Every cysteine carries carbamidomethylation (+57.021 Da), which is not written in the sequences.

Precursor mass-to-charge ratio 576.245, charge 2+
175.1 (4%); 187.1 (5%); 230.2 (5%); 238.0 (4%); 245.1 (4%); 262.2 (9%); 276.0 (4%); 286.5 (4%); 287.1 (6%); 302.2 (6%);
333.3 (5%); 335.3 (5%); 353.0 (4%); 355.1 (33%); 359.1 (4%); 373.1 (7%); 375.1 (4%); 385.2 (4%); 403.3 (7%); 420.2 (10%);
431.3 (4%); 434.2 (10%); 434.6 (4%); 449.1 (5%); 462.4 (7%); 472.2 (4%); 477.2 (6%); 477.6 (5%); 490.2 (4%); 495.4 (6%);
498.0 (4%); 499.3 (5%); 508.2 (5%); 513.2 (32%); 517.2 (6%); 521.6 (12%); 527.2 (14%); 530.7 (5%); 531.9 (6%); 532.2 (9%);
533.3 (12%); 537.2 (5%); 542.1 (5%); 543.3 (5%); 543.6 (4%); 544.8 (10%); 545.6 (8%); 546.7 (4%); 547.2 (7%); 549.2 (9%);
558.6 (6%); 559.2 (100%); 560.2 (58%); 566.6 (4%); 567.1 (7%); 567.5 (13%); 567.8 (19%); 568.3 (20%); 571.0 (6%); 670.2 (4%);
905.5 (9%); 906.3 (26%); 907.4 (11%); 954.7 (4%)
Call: VM[+15.9949]GDSSPEADK (confidence 0.98)
Molecular formula: C45H74N12O21S
Intensity explained: 24%
Bonds covered: 6 of 10
Protein match: Thioredoxin domain-containing protein (AB1Y20_008236, A0AB34IWA8)
Protein's organism: Prymnesium parvum
Measured neutral mass: 1150.475 Da
Fragment assignments: {"y2": 262.2, "y3": 333.3, "y4": 462.4, "y10^2": 527.2, "y5": 559.2, "prec-H2O^2": 567.5, "y9": 905.5}

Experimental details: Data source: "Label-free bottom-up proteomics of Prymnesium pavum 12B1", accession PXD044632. The sample material stems from Prymnesium parvum. Recorded for this sample: strain: 12B1; material: lyophilized cell pellet; extract: tryptic peptides (urea/SDS lysate). Protein cleavage by trypsin. Tandem mass spectra were obtained on Orbitrap Fusion by means of CID fragmentation. Low-resolution MS/MS; allow 0.5 m/z on fragment masses.